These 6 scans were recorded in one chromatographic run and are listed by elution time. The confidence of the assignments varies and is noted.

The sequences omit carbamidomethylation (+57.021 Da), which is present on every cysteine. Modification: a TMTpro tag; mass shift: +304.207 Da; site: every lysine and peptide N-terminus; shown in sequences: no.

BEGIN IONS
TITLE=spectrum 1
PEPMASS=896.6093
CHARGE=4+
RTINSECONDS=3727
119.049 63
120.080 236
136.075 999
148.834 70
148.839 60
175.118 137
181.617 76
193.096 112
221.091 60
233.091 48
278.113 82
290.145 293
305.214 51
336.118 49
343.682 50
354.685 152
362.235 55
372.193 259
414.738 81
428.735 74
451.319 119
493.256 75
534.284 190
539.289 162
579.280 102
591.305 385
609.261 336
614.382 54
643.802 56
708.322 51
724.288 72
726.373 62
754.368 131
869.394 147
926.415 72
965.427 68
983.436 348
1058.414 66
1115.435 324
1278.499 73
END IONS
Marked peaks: 120.080 immonium F, 136.075 immonium Y, 175.118 y1, 193.096 internal GY-CO, 221.091 internal GY, 278.113 internal YN, 290.145 y2, 305.214 tag ion, 336.118 internal DGY, 362.235 b1, 534.284 b3, 591.305 b4, 609.261 y5, 724.288 y6, 726.373 a5, 754.368 b5, 869.394 b6, 926.415 b7, 965.427 b8-H2O, 983.436 b8, 1058.414 y9, 1115.435 y10, 1278.499 y11
Likeliest peptide: GGDGYDGGYGGFDDYGGYNNYGYGNDGFDDR
Confidence in the match: 0.90
Runners-up: nothing close
Molecular formula: C150[13C]7H200N38[15N]2O58 | Precursor error: -0.7 ppm | Order not fixed by the main ion series: G2-D3, Y9-N20, Y23-N25, G27-D29

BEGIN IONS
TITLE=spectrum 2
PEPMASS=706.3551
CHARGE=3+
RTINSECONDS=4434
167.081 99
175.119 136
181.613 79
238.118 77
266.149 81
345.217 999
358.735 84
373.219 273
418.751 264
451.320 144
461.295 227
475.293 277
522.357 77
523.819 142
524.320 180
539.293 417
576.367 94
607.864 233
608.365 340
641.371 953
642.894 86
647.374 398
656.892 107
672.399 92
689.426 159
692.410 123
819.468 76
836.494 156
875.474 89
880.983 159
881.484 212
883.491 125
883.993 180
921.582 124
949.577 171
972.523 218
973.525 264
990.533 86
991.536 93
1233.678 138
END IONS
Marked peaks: 175.119 y1, 266.149 internal PAP, 345.217 b3^2+, 373.219 y3, 418.751 b4^2+, 475.293 b5^2+, 523.819 b6^2+, 524.320 b6^2+ isotope, 539.293 y5-H3PO4, 607.864 b8-H3PO4^2+, 608.365 b8-H3PO4^2+ isotope, 672.399 b3-NH3, 689.426 b3, 819.468 b4-NH3, 836.494 b4, 921.582 a5, 949.577 b5
Likeliest peptide: RIDFIPVS[Phospho]PAPS[Phospho]PTR
Confidence in the match: 0.98
Runners-up: nothing close
Molecular formula: C83[13C]7H148N22[15N]2O30P2 | Precursor error: -0.4 ppm | Order not fixed by the main ion series: R1-D3, V7-S12, P13-T14

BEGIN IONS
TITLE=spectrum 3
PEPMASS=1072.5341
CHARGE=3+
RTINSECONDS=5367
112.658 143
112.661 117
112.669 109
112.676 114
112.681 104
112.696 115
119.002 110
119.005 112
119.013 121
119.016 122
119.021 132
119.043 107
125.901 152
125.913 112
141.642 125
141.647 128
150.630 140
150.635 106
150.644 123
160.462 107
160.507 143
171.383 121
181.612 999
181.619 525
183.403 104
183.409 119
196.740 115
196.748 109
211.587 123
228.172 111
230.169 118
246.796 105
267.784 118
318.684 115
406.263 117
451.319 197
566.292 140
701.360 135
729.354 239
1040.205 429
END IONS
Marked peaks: 406.263 b1, 451.319 y1, 566.292 b2, 701.360 a3, 729.354 b3
Likeliest peptide: TCYPLES[Phospho]RPSLSLGTITDEEMK
Confidence in the match: 0.20
Runners-up: TCYPLESRPSLSLGTIT[Phospho]DEEMK (0.15); TCYPLESRPSLS[Phospho]LGTITDEEMK (0.10); TCYPLESRPSLSLGT[Phospho]ITDEEMK (0.10)
These differ only in where the modification sits.

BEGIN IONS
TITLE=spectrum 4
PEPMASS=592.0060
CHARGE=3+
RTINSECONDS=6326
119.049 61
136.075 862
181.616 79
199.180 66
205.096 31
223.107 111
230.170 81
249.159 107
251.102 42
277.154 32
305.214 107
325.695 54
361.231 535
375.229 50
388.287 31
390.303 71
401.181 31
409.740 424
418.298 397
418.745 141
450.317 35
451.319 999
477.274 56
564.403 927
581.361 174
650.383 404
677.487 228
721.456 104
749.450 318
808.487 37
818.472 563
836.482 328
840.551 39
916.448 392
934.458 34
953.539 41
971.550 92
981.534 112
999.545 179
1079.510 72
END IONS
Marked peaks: 136.075 immonium Y, 223.107 internal SY-CO, 249.159 internal YL-CO, 251.102 internal SY, 277.154 internal YL, 305.214 tag ion, 390.303 a1, 418.298 b1, 451.319 y1, 564.403 y2, 581.361 b2, 650.383 b3-H3PO4, 677.487 y3, 749.450 b4-H3PO4, 836.482 b5-H3PO4, 840.551 y4, 916.448 b5-H2O, 934.458 b5, 999.545 b6-H3PO4, 1079.510 b6-H2O
Likeliest peptide: LYS[Phospho]VSYLLK
Confidence in the match: 0.99
Runners-up: nothing close
Molecular formula: C69[13C]14H135N12[15N]4O23P | Precursor error: -0.7 ppm | Order not fixed by the main ion series: S3-S5

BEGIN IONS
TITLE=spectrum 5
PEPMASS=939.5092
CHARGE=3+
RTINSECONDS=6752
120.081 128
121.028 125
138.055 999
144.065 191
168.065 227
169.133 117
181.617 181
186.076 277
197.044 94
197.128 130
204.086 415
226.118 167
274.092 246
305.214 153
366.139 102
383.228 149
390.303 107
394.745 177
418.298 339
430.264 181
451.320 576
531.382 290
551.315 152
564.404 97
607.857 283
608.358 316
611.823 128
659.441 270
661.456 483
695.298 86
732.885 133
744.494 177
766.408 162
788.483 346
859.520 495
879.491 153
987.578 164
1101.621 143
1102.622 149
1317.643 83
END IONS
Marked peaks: 305.214 tag ion, 390.303 a1, 418.298 b1, 430.264 y5-H3PO4^2+, 451.320 y1, 531.382 b2, 564.404 y2, 659.441 b3, 661.456 y3, 744.494 y4-H3PO4, 788.483 b4, 859.520 b5, 987.578 b6, 1101.621 b7, 1102.622 b7 isotope
Likeliest peptide: ILQEAQNLM[Oxidation]ALTNVDT[Phospho]PLK
Confidence in the match: 0.98
Runners-up: nothing close
Molecular formula: C108[13C]14H209N26[15N]4O40PS | Precursor error: +0.2 ppm | Order not fixed by the main ion series: L8-T16

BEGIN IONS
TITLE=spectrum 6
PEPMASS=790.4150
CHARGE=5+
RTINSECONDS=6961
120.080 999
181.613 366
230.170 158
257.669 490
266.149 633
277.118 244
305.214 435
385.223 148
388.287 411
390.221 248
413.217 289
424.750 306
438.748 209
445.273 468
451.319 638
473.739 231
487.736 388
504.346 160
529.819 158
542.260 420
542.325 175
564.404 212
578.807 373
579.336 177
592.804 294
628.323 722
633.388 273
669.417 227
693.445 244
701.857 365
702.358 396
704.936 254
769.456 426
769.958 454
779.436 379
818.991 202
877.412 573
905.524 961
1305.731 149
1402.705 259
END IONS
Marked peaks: 120.080 immonium F, 266.149 internal PPA, 305.214 tag ion, 413.217 internal AFPP, 445.273 b2-H3PO4, 451.319 y1, 542.260 internal PPAFE, 542.325 b3-H3PO4, 564.404 y2, 633.388 internal EAK, 669.417 y6^2+, 693.445 y3, 704.936 y7^2+, 769.456 y8^2+, 769.958 y8^2+ isotope, 818.991 y9^2+, 877.412 b6-H3PO4, 905.524 y5, 1402.705 b11-H3PO4
Likeliest peptide: AS[Phospho]PPAS[Phospho]PPIAFPPAFEAAQVEAKPDELK
Confidence in the match: 0.90
Runners-up: nothing close
Molecular formula: C157[13C]21H280N34[15N]6O55P2 | Precursor error: +1.1 ppm | Order not fixed by the main ion series: A1-Q19, P24-D25

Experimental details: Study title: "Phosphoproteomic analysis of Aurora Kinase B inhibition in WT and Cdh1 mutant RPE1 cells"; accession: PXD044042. The sample was sourced from Homo sapiens. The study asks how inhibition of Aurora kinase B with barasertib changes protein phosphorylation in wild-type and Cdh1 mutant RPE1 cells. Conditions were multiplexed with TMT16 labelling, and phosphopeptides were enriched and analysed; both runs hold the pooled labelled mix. Urea lysis, reduction/alkylation, LysC/trypsin digestion, TMT16 labelling, pooling, Fe-NTA phosphopeptide enrichment, StageTip desalting; hrMS2 on Orbitrap Eclipse (flow-through fractionated by basic reverse phase for RTS-SPS-MS3). Sample details: strain: RPE1; material: cells; tmt mix: wild type and Cdh1 mutant, barasertib and untreated. enzyme=trypsin. Tandem mass spectra were obtained on Orbitrap Eclipse by means of HCD fragmentation.